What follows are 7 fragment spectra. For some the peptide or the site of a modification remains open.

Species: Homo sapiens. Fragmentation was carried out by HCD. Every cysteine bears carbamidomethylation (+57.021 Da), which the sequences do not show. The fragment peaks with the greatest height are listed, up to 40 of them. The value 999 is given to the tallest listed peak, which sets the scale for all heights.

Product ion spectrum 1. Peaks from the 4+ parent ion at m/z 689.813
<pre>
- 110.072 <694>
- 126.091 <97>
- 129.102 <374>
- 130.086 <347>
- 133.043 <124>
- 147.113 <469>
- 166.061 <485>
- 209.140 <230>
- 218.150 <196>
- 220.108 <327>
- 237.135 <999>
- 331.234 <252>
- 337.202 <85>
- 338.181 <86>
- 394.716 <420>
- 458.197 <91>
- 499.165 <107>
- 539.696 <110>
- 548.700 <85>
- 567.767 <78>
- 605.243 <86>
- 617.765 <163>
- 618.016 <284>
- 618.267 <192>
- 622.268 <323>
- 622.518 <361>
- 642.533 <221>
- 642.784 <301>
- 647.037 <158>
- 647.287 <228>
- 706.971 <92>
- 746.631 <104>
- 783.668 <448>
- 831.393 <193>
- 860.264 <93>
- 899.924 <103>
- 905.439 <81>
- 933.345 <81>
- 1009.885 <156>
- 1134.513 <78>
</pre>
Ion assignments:
147.113: y1+ +K
218.150: y2+ +A
331.234: y3+ +L
337.202: y6++ +RAD
394.716: y7++ +D
1134.513: y10+ +CAD
567.767: y10++
831.393: y15++
899.924: y16++ +H
706.971: y18+++ +CC
783.668: y20+++ +TE
622.268: y21++++ +H
647.037: y22++++ +V
129.102: y1-H2O+
130.086: y1-NH3+
338.181: VHT internal
458.197: ADDR internal
110.072: immonium H
133.043: immonium C(cam)
622.518: y21++++ M+1
647.287: y22++++ M+1
Call: [Carbamyl]-KVHTECCHGDLLECADDRADLAK (confidence 90%)

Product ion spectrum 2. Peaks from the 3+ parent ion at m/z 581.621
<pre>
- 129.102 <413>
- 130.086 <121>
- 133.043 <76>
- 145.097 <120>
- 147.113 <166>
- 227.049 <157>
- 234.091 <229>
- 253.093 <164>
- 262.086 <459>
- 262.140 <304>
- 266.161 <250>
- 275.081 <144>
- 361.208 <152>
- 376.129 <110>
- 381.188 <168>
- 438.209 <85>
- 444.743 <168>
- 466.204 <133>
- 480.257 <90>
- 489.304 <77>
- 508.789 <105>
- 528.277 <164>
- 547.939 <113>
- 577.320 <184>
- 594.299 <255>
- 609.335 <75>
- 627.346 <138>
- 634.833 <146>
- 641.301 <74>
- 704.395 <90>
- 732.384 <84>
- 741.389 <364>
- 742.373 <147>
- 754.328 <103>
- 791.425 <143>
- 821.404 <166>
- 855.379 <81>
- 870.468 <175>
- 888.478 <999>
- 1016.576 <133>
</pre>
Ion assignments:
147.113: y1+ +K
262.140: y2+ +D
361.208: y3+ +V
489.304: y4+ +K
704.395: y6+ +NT
791.425: y7+ +S
888.478: y8+ +P
444.743: y8++
1016.576: y9+ +K
508.789: y9++
577.320: y10++ +H
634.833: y11++ +N[Deamidated]
741.389: y13++ +NV
821.404: y14++ +C
547.939: y14+++
262.086: b2+ +TC
376.129: b3+ +N
855.379: b7+
129.102: y1-H2O+
130.086: y1-NH3+
870.468: y8-H2O+
732.384: y13-H2O++
234.091: a2+
253.093: N[Deamidated]H internal
266.161: HK internal
275.081: CN internal
381.188: N[Deamidated]HK internal
466.204: NVN[Deamidated]H internal
480.257: VN[Deamidated]HK internal
528.277: PSNTK internal
627.346: PSNTKV internal
133.043: immonium C(cam)
Call: TCNVN[Deamidated]HKPSNTKVDK (confidence 99%)

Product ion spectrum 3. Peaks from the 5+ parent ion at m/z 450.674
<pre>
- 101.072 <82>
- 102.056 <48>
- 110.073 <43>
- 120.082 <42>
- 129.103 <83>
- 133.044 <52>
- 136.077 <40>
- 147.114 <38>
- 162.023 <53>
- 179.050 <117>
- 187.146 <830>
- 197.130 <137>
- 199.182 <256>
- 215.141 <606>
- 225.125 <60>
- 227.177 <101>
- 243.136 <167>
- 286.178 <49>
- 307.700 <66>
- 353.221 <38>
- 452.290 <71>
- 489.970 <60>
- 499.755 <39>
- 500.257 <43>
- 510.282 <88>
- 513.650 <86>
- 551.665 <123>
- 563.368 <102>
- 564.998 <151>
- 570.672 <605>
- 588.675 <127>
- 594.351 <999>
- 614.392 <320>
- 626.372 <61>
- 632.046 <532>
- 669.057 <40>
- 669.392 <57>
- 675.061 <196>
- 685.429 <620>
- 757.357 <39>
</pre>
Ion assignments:
563.368: y9++
489.970: y12+++ +ARD
513.650: y13+++ +A
551.665: y14+++ +N
570.672: y15+++ +G
594.351: y16+++ +A
632.046: y17+++ +L
675.061: y18+++ +E
227.177: b2+ +IL
199.182: a2+
215.141: LE-CO internal
225.125: LE-H2O internal
243.136: LE internal
102.056: immonium E
Call: ILELAGNAARDNKKTRIIPR (confidence 90%)

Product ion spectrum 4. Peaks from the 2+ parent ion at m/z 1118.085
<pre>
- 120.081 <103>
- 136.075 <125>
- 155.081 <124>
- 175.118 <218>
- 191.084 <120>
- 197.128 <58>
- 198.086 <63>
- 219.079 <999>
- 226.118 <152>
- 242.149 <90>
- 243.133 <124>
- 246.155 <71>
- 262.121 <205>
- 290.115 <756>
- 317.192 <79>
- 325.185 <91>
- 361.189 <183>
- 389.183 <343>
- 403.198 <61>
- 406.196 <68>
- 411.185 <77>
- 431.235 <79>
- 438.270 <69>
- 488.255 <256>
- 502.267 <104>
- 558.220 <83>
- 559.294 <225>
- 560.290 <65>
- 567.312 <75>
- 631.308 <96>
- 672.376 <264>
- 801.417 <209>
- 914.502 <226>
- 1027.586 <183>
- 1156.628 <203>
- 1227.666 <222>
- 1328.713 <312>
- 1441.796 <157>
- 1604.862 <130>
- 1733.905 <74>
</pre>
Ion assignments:
175.118: y1+ +R
246.155: y2+ +A
317.192: y3+ +A
431.235: y4+ +N
488.255: y5+ +G
559.294: y6+ +A
672.376: y7+ +L
801.417: y8+ +E
914.502: y9+ +L
1027.586: y10+ +I
1156.628: y11+ +E
1227.666: y12+ +A
1328.713: y13+ +T
1441.796: y14+ +L
1604.862: y15+ +Y
1733.905: y16+ +E
219.079: b2+ +M[Oxidation]A
290.115: b3+ +A
389.183: b4+ +V
502.267: b5+ +L
631.308: b6+ +E
155.081: b2-CH4SO+
226.118: b3-CH4SO+
325.185: b4-CH4SO+
438.270: b5-CH4SO+
567.312: b6-CH4SO+
191.084: a2+
262.121: a3+
361.189: a4+
242.149: AAV internal
243.133: LE internal
406.196: LEY internal
136.075: immonium Y
Call: M[Oxidation]AAVLEYLTAEILELAGNAAR (confidence 99%)

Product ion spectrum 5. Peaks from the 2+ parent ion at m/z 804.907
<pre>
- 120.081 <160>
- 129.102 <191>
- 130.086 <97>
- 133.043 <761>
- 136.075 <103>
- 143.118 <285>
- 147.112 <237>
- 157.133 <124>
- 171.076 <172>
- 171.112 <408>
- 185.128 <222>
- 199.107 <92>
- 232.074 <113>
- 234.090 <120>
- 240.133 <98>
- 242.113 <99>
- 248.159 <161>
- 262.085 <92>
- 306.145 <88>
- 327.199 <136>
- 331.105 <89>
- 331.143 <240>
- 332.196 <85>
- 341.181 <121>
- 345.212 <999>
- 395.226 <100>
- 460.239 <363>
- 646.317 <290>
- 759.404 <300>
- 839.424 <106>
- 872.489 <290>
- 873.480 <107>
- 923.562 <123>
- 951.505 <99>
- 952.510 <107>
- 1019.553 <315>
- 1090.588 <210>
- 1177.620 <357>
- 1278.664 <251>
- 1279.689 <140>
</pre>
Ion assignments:
147.112: y1+ +K
248.159: y2+ +T
345.212: y3+ +P
460.239: y4+ +D
646.317: y5+ +W
759.404: y6+ +L
872.489: y7+ +L
1019.553: y8+ +F
1090.588: y9+ +A
1177.620: y10+ +S
1278.664: y11+ +T
171.112: b2+ +VA
331.143: b3+ +C
129.102: y1-H2O+
130.086: y1-NH3+
327.199: y3-H2O+
143.118: a2+
199.107: PT internal
232.074: AC internal
234.090: CT-CO internal
262.085: CT internal
306.145: SAF internal
332.196: AFL internal
120.081: immonium F
133.043: immonium C(cam)
Call: VACTSAFLLWDPTK (confidence 99%)

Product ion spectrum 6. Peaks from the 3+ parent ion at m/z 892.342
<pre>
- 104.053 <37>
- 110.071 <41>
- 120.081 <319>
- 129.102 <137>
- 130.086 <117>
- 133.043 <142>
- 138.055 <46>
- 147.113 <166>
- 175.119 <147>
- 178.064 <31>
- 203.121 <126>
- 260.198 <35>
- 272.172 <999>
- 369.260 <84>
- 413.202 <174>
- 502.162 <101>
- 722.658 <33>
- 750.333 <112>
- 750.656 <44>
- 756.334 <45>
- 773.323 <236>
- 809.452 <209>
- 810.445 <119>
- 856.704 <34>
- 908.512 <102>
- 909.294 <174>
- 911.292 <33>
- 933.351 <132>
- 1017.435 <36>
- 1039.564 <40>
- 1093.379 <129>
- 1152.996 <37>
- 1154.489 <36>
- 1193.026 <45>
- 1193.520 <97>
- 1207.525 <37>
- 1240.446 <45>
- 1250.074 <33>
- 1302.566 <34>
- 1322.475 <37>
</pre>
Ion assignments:
175.119: y1+ +R
272.172: y2+ +P
773.323: y6+
933.351: y7+ +C
1093.379: y8+ +C
1240.446: y9+ +F
909.294: b7+
203.121: a2+
413.202: PTVD internal
502.162: PECD internal
104.053: immonium M
120.081: immonium F
133.043: immonium C(cam)
Call: MVCDCENPTVDLFCCPECDPR at M+1 (confidence 80%); alternatively MVCDCEN[Deamidated]PTVDLFCCPECDPR (confidence 10%)

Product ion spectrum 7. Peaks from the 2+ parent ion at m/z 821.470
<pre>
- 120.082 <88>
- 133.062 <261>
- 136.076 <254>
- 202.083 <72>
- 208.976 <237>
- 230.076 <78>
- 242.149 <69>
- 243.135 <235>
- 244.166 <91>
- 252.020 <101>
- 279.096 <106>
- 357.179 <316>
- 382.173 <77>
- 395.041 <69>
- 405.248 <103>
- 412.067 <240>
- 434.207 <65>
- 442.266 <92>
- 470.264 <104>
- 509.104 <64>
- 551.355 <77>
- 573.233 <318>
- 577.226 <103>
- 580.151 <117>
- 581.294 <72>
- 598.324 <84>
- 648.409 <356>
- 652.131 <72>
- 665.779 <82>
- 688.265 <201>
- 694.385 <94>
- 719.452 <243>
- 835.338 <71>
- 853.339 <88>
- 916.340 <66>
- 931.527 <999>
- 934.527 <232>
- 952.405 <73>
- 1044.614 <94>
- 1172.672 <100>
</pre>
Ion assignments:
244.166: y2+ +PK
551.355: y5+ +PPI
648.409: y6+ +P
719.452: y7+ +A
931.527: y9+ +PD
1044.614: y10+ +I
1172.672: y11+ +Q
243.135: b2+ +LE
357.179: b3+ +N
470.264: b4+ +I
598.324: b5+ +Q
581.294: b5-NH3+
694.385: b6-NH3+
442.266: a4+
242.149: IQ internal
405.248: PPPI internal
Call: LENIQIPDAPPPIPK (confidence 99%)